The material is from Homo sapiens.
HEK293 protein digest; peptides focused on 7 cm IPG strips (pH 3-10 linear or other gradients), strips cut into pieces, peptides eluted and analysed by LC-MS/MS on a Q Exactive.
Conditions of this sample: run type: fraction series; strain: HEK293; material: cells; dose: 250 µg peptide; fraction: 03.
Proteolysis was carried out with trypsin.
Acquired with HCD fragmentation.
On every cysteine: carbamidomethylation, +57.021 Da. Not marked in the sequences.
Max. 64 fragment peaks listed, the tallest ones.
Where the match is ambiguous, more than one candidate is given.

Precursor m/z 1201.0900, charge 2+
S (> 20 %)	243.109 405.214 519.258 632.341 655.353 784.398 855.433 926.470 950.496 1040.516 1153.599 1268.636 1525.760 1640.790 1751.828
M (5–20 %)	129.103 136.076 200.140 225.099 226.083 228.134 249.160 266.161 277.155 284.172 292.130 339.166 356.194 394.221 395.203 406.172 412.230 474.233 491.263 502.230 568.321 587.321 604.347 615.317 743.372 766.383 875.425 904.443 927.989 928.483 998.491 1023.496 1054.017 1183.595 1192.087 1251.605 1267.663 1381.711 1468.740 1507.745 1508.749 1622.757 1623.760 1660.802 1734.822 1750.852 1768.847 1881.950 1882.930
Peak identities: y2 +HK (284.172) | y3 +Q (412.230) | y5 +GV (568.321) | y6 +S (655.353) | y7 +E (784.398) | y8 +A (855.433) | y9 +A (926.470) | y10 +N (1040.516) | y11 +L (1153.599) | y12 +D (1268.636) | y13 +L (1381.711) | y14 +S (1468.740) | y15 +G (1525.760) | y16 +D (1640.790) | y17 +Q (1768.847) | y19++ +NI (998.491) | b2 +IY (277.155) | b3 +Q (405.214) | b4 +N (519.258) | b5 +I (632.341) | b7 +QD (875.425) | y1-H2O (129.103) | y2-H2O (266.161) | y3-H2O (394.221) | y3-NH3 (395.203) | y7-H2O (766.383) | y10-NH3 (1023.496) | y12-NH3 (1251.605) | y15-H2O (1507.745) | y15-NH3 (1508.749) | y16-NH3 (1623.760) | y17-H2O (1750.852) | y17-NH3 (1751.828) | y20-NH3++ (1054.017) | b4-NH3 (502.230) | b5-NH3 (615.317) | b6-NH3 (743.372) | a2 (249.160) | a4 (491.263) | a5 (604.347) | parent-NH3++ (1192.087) | int. NI-CO (200.140) | int. NI (228.134) | int. QN (243.109) | int. YQ (292.130) | int. QNI (356.194) | int. YQN (406.172) | imm. Y (136.076)
Best candidate: IYQNIQDGSLDLNAAESGVQHK with an M+1 precursor
Conf.: 90%
Other candidates: none close
Explained intensity: 78%
Species: Homo sapiens
Measured neutral mass: 2400.165 Da (M+1 peak)
Order not shown by the fragments: I1-Y2, G18-V19, H21-K22